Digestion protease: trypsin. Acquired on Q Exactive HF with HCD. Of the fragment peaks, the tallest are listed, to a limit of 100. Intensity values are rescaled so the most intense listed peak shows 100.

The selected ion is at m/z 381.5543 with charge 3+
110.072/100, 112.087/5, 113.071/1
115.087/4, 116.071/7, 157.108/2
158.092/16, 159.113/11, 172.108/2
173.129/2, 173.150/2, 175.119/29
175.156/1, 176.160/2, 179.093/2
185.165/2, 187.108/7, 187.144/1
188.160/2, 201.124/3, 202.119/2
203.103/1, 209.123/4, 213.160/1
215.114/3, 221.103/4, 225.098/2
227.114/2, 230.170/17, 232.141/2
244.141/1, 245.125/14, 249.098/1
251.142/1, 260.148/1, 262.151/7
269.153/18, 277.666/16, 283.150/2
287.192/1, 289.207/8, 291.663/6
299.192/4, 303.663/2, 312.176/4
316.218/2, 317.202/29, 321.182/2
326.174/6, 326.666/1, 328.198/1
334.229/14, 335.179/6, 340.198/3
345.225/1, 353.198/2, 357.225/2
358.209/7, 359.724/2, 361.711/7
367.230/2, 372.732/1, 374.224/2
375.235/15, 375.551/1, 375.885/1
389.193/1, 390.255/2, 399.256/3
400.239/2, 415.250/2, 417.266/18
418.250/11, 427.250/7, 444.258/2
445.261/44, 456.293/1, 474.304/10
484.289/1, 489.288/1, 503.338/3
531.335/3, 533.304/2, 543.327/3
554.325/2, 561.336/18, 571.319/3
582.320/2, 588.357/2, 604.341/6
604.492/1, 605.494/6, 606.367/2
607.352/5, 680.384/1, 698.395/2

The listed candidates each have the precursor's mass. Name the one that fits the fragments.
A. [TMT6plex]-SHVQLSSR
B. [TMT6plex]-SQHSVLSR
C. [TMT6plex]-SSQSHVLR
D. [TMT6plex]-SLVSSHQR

B fits best. Count the b and y ions that match: 3 for A, 11 for B, 2 for C and 2 for D.

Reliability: 0.99
Ion assignments: imm. H at 110.07, imm. R-17 at 112.09, y1-18 at 157.11, y1-17 at 158.09, int(SV-28) at 159.11, int(LS-28) at 173.13, y1 at 175.12, int(VL-28) at 185.17, int(SV) at 187.11, int(LS) at 201.12, int(VL) at 213.16, int(HS) at 225.10, intact tag at 230.17, y2-18 at 244.14, y2-17 at 245.13, y2 at 262.15, b3-17(2+) at 283.15, a1 at 289.21, b3(2+) at 291.66, b1 at 317.20, b4-18(2+) at 326.17, b4-17(2+) at 326.67, b4(2+) at 335.18, y3-18 at 357.23, y3-17 at 358.21, y3 at 375.24, prec-18(3+) at 375.55, prec-18(3+)+i at 375.89, a2 at 417.27, b2-18 at 427.25, b2 at 445.26, y4-18 at 456.29, y4 at 474.30, y5-18 at 543.33, a3 at 554.33, y5 at 561.34, b3 at 582.32, y6-18 at 680.38, y6 at 698.40